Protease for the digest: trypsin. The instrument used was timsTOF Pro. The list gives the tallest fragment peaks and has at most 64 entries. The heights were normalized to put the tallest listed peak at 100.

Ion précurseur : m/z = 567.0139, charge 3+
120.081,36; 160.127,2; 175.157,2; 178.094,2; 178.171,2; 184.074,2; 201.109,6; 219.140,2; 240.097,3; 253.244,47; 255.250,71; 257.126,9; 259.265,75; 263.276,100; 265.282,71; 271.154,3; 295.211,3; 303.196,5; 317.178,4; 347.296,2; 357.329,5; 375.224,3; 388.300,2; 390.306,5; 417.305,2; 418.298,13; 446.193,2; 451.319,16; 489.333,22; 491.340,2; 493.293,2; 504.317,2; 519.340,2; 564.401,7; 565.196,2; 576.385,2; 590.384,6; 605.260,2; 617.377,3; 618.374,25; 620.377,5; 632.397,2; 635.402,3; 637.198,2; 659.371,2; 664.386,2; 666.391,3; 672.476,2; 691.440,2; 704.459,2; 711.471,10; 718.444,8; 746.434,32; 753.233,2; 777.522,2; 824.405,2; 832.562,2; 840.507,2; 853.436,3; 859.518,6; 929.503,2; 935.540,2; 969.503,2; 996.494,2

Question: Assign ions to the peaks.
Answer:
m/z 120.081: imm. F
m/z 390.306: a1
m/z 418.298: b1
m/z 451.319: y1
m/z 489.333: b2
m/z 564.401: y2
m/z 590.384: a3
m/z 618.374: b3
m/z 711.471: y3
m/z 718.444: a4
m/z 746.434: b4
m/z 840.507: y4
m/z 859.518: b5

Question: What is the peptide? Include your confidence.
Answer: (tmtpro)-LAEQLEFIK(tmtpro)
Probability: 99%

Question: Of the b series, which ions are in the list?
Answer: b1, b2, b3, b4 and b5.

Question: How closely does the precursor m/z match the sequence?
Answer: That is an error of -0.8 ppm, since the calculated m/z is 567.0144.

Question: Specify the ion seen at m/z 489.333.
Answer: The annotation at m/z 489.333 is b2, which stands for the first 2 residues (LA), charge 1+.

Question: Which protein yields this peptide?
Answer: Laminin subunit beta-1 (H671_5g13632, A0A061I094), residues 1376 to 1384; it is shared, with other genes numbering 2.